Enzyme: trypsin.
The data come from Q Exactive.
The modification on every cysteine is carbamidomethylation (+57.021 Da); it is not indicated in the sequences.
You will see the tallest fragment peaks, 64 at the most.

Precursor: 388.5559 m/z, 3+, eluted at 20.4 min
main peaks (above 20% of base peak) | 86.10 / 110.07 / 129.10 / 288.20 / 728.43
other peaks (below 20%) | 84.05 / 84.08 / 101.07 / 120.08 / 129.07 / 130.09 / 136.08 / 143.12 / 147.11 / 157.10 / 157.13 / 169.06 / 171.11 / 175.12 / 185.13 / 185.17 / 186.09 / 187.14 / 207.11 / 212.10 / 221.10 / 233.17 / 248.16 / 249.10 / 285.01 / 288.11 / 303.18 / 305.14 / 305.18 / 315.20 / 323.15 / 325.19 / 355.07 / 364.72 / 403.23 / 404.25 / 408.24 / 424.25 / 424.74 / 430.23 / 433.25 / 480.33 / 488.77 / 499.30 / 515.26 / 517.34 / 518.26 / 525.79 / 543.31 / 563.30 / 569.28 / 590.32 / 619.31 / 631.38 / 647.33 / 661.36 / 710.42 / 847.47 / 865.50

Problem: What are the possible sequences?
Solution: LGQHPNIVGTK
Confidence in the match: near certain, 99%

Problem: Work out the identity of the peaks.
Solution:
| m/z | ion |
|---|---|
| 84.05 | Imm-Q-NH3 |
| 84.08 | Imm-K-NH3 |
| 86.10 | Imm-L/I |
| 101.07 | Imm-Q |
| 110.07 | Imm-H |
| 129.10 | y(1)-H2O |
| 130.09 | y(1)-NH3 |
| 143.12 | a(2) |
| 147.11 | y(1) |
| 157.10 | int(VG) |
| 171.11 | b(2) |
| 186.09 | int(GQ) |
| 212.10 | int(PN) |
| 248.16 | y(2) |
| 305.18 | y(3) |
| 323.15 | int(GQH) |
| 325.19 | int(PNI) |
| 364.72 | y(7)++ |
| 404.25 | y(4) |
| 424.25 | y(8)-H2O++ |
| 433.25 | y(8)++ |
| 488.77 | y(9)-NH3++ |
| 517.34 | y(5) |
| 525.79 | y(10)++ |
| 631.38 | y(6) |
| 647.33 | b(6) |
| 710.42 | y(7)-H2O |
| 728.43 | y(7) |
| 847.47 | y(8)-H2O |
| 865.50 | y(8) |